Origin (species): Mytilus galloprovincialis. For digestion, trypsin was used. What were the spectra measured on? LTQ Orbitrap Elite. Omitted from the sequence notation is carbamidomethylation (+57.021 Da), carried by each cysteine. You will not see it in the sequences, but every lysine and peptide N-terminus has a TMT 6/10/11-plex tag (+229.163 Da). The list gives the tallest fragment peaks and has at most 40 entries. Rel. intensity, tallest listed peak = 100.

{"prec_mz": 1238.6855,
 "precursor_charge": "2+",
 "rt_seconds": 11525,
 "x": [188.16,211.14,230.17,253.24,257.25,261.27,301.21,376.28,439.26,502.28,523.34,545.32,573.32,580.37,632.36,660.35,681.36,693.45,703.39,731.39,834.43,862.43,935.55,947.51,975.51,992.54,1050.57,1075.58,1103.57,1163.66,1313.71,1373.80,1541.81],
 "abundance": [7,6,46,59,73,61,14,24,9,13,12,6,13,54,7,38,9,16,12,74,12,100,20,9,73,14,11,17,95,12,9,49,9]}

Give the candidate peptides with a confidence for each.
AGGSASAMLQPLLDNQIGFK (very strong)

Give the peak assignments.
211.14: int. PL, 230.17: whole tag, 301.21: b1, 376.28: y1, 439.26: int. PLLD, 502.28: b4, 523.34: y2, 545.32: a5, 573.32: b5, 580.37: y3, 632.36: a6, 660.35: b6, 681.36: int. PLLDNQ, 693.45: y4, 703.39: a7, 731.39: b7, 834.43: a8, 862.43: b8, 935.55: y6, 947.51: a9, 975.51: b9, 1050.57: y7, 1075.58: a10, 1103.57: b10, 1163.66: y8, 1313.71: b12, 1373.80: y10, 1541.81: b14